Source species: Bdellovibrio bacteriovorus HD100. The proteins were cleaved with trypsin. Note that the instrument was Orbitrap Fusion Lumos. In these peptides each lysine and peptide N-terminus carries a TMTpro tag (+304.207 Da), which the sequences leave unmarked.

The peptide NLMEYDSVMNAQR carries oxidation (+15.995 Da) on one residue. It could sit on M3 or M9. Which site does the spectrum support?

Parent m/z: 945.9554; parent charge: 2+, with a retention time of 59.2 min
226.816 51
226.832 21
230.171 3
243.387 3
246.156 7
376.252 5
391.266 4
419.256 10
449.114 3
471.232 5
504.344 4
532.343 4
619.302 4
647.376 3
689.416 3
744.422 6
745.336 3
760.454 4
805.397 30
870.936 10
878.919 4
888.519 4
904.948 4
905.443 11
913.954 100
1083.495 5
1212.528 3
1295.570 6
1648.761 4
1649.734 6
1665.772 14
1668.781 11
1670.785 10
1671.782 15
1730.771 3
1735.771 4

The site is M3, that is, NLM[+15.9949]EYDSVMNAQR. The ion evidence from y5+ at 619.302, y7+ at 805.397 and y9+ at 1083.495 matches a modified M3 and not a modification on M9.

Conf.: almost certain, 99%
Peak labels: 391.266 is a1+, 419.256 is b1+, 471.232 is y4-NH3+, 504.344 is a2+, 532.343 is b2+, 619.302 is y5+, 744.422 is b4-CH4SO+, 805.397 is y7+, 913.954 is parent-CH4SO++, 1083.495 is y9+, 1212.528 is y10+, 1295.570 is y11-CH4SO+